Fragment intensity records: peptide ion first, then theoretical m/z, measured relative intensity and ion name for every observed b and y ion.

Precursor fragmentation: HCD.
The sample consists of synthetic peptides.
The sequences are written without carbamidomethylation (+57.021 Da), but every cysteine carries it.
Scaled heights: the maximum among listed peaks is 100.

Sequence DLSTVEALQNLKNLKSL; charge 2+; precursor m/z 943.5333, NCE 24
347.229	67 = y3
574.356	33 = y5
829.478	67 = y15^2
877.986	100 = b16^2

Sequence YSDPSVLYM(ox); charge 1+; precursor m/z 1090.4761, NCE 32
166.053	71 = y1
251.103	5 = b2
329.117	100 = y2
366.130	37 = b3
442.201	40 = y3
463.182	7 = b4
541.269	9 = y4
550.214	17 = b5
649.283	73 = b6
725.354	32 = y6
762.367	49 = b7
925.430	10 = b8

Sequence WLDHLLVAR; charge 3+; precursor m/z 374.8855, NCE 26
175.119	19 = y1
246.156	23 = y2
345.224	66 = y3
354.729	48 = y6^2
412.243	27 = y7^2
458.309	100 = y4
468.785	41 = y8^2
552.257	5 = b4
571.393	50 = y5
665.341	2 = b5
708.452	8 = y6
823.478	3 = y7

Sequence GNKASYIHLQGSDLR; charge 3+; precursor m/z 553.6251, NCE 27
172.072	6 = b2
175.119	4 = y1
288.203	100 = y2
300.167	4 = b3
371.204	11 = b4
394.717	3 = y7^2
436.225	17 = b8^2
458.236	2 = b5
463.246	16 = y8^2
490.262	2 = y4
492.767	6 = b9^2
519.788	6 = y9^2
547.283	19 = y5
556.796	6 = b10^2
601.320	9 = y10^2
621.299	3 = b6
644.836	37 = y11^2
675.342	27 = y6
680.354	69 = y12^2
686.336	38 = b13^2
734.383	8 = b7
744.402	18 = y13^2
788.426	21 = y7
871.442	4 = b8
925.485	10 = y8
1038.569	2 = y9

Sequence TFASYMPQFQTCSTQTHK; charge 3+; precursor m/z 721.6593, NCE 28
147.113	7 = y1
249.123	42 = b2
284.172	2 = y2
320.160	12 = b3
385.219	3 = y3
407.193	4 = b4
481.722	1 = y8^2
614.326	3 = y5
619.285	2 = y10^2
683.314	5 = y11^2
701.358	4 = y6
731.841	100 = y12^2
797.361	21 = y13^2
798.349	4 = b7
861.388	8 = y7
878.893	9 = y14^2
922.409	18 = y15^2
926.408	2 = b8
957.927	37 = y16^2
962.436	16 = y8
1031.462	1 = y17^2
1073.476	2 = b9
1090.495	9 = y9
1237.563	9 = y10
1462.674	18 = y12

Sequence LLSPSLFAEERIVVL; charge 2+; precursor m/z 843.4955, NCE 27
132.102	4 = y1
227.175	92 = b2
231.170	53 = y2
314.207	56 = b3
330.239	6 = y3
411.260	4 = b4
443.323	1 = y4
498.292	13 = b5
599.424	10 = y5
611.376	14 = b6
622.338	13 = b11^2
678.880	23 = b12^2
686.895	100 = y12^2
730.411	37 = y13^2
758.445	8 = b7
777.948	13 = b14^2
786.953	1 = y14^2
829.482	3 = b8
857.509	27 = y7
928.546	57 = y8
958.524	4 = b9
1075.615	81 = y9
1188.699	17 = y10
1243.668	5 = b11
1275.731	18 = y11
1356.752	9 = b12
1372.783	65 = y12
1455.821	18 = b13
1459.816	52 = y13
1572.900	2 = y14

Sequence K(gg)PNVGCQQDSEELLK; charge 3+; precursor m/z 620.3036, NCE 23
147.113	16 = y1
260.197	12 = y2
277.158	2 = b4^2
305.669	6 = b5^2
340.198	10 = b2
373.281	9 = y3
385.684	18 = b6^2
417.216	2 = y7^2
449.714	38 = b7^2
454.241	6 = b3
481.245	13 = y8^2
502.324	8 = y4
513.743	47 = b8^2
545.275	15 = y9^2
553.309	30 = b4
571.256	31 = b9^2
610.331	38 = b5
614.772	4 = b10^2
625.290	12 = y10^2
631.366	15 = y5
653.801	12 = y11^2
703.335	4 = y12^2
718.398	44 = y6
743.815	9 = b12^2
760.357	6 = y13^2
770.361	37 = b6
800.357	12 = b13^2
808.883	6 = y14^2
833.425	100 = y7
856.899	8 = b14^2
898.420	19 = b7
961.484	46 = y8
1026.479	1 = b8
1089.542	11 = y9
1141.505	1 = b9